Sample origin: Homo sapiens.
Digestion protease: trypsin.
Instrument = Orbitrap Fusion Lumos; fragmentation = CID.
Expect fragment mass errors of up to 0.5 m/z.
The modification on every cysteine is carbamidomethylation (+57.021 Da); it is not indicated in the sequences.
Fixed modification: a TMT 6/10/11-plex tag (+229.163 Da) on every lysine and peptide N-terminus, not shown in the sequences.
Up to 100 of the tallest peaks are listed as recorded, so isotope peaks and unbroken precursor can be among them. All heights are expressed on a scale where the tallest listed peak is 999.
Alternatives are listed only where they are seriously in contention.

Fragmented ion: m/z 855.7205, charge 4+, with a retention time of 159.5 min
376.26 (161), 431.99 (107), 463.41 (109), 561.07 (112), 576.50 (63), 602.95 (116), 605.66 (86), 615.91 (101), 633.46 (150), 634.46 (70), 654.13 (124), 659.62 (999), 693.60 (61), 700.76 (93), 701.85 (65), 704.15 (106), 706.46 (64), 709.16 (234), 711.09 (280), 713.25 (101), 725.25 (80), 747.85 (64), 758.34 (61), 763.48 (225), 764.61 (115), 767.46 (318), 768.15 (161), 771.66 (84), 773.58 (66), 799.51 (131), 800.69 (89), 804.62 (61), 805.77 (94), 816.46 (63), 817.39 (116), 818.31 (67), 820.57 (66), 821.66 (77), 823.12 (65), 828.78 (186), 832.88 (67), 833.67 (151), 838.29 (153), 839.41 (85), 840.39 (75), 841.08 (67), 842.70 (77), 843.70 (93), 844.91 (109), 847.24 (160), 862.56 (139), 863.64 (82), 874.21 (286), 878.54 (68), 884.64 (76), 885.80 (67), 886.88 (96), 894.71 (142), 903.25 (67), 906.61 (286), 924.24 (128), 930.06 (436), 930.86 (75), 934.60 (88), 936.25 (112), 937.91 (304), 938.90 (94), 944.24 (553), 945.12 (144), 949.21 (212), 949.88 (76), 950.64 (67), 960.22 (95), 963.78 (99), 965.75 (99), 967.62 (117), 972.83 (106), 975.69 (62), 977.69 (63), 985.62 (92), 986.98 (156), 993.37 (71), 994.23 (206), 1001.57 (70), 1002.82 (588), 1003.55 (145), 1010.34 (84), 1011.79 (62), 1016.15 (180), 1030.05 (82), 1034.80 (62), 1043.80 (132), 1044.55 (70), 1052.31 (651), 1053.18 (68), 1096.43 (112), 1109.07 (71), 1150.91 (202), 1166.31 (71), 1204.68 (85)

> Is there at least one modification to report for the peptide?
No.

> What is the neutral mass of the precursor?
With 1.00728 as the proton mass, (m/z − 1.00728) × 4 = 3418.853 Da.

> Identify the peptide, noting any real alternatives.
* DFLTGVLDNLVEQNVLNWKEEEK (0.99)

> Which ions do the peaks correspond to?
376.26: y(1)
561.07: y(5)++
654.13: y(6)++
659.62: b(10)++
706.46: b(4)
709.16: b(11)++
711.09: y(7)++
763.48: y(4) or b(5)
767.46: y(8)++
773.58: b(12)++
862.56: b(6)
863.64: b(6) iso1
874.21: y(10)++
894.71: b(14)++
937.91: y(11)++
944.24: b(15)++
975.69: b(7)
1002.82: y(12)++
1052.31: y(13)++
1150.91: b(18)++
1204.68: b(9)

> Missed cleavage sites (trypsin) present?
Count: 1. Location: after K19.

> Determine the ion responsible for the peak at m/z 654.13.
The signal at m/z 654.13 is annotated y(6)++: the last 6 residues (WKEEEK), charge 2+.

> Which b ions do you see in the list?
b4, b6, b7, b9, b10, b11, b12, b14, b15 and b18.

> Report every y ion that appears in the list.
y1, y5, y6, y7, y8, y10, y11, y12 and y13.